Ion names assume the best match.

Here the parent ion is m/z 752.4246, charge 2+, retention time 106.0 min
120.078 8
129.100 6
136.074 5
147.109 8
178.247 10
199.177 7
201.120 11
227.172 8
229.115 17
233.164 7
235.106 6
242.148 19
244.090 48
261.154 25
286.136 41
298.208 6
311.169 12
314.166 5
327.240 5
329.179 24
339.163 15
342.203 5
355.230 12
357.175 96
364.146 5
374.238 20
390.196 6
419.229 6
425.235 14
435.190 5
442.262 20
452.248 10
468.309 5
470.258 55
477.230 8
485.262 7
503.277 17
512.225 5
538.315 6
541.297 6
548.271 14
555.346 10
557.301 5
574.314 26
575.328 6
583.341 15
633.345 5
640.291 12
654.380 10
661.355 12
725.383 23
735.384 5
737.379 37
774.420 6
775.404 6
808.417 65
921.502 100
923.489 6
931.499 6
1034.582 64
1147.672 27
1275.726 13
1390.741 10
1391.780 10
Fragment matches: 921.502: y8; 357.175: b4; 808.417: y7; 1034.582: y9; 470.258: b5; 244.090: int(DGA); 286.136: b3; 737.379: y6; 1147.672: y10; 574.314: y5; 261.154: y2; 329.179: a4; 374.238: y3; 442.262: a5; 242.148: int(GAL); 229.115: b2; 503.277: y4; 339.163: b4-H2O; 583.341: b6; 1275.726: y12; 355.230: int(GALI); 201.120: a2; 452.248: b5-H2O; 555.346: a6; 1390.741: y13; 147.109: y1; 477.230: int(YAEL); 227.172: int(LI); 485.262: y4-H2O; 298.208: int(ALI); 235.106: int(AY); 419.229: int(LAYA); 364.146: int(YAE); 136.074: immonium Y
Top hit: IDGALILAYAELNK
P(correct): 99%
Monoisotopic mass: 1502.8344 Da
Bond coverage: 13 of 13
Order taken from the database: none

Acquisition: Sample details: organism: Saccharomyces cerevisiae. The peptides come from proteins digested with trypsin. Ions fragmented via HCD.